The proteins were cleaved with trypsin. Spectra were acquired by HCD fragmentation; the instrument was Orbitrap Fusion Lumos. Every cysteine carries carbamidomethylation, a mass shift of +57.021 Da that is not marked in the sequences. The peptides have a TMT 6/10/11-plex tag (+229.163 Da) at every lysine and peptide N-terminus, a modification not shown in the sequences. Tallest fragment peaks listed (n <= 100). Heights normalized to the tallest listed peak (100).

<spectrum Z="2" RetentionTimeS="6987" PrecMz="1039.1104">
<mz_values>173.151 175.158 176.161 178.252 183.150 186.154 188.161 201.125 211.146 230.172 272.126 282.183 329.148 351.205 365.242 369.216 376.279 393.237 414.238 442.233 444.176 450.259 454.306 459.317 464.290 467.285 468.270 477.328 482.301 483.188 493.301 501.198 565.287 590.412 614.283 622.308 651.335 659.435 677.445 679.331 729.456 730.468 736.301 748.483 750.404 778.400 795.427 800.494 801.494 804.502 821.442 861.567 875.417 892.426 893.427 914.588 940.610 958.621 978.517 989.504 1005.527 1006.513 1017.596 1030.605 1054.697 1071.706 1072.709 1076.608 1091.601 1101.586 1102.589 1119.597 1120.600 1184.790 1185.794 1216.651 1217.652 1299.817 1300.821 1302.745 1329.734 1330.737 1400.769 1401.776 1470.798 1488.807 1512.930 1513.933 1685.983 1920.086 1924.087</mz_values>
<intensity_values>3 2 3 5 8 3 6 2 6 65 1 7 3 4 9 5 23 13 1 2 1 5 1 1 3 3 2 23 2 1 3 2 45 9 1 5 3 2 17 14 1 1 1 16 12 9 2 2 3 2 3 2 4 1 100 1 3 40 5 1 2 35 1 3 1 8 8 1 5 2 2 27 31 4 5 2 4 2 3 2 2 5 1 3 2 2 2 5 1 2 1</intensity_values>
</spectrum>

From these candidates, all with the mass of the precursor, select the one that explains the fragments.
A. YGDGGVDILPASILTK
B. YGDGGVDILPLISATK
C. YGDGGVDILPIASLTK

Answer C: YGDGGVDILPIASLTK. How many b and y ions match? 19 for A, 20 for B and 23 for C.

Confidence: 99%
Ion assignments: int(LP-CO) = 183.15, int(SL) = 201.13, int(LP) = 211.15, whole tag = 230.17, int(GVD) = 272.13, int(PIA) = 282.18, int(DGGV) = 329.15, a1 = 365.24, int(PIAS) = 369.22, y1 = 376.28, b1 = 393.24, b2 = 450.26, y2-H2O = 459.32, y2 = 477.33, int(PIASL) = 482.30, b3 = 565.29, y3 = 590.41, b4 = 622.31, a5 = 651.34, y4-H2O = 659.44, y4 = 677.45, b5 = 679.33, y5-H2O = 730.47, y5 = 748.48, a6 = 750.40, b6 = 778.40, y6 = 861.57, b7-H2O = 875.42, b7 = 893.43, y7-H2O = 940.61, y7 = 958.62, a8 = 978.52, b8 = 1006.51, prec-NH3(2+) = 1030.61, y8 = 1071.71, y8 isotope = 1072.71, a9 = 1091.60, b9-H2O = 1101.59, b9 = 1119.60, b9 isotope = 1120.60, y9 = 1184.79, y9 isotope = 1185.79, b10 = 1216.65, y10 = 1299.82, y10 isotope = 1300.82, b11 = 1329.73, b12 = 1400.77, y13 = 1512.93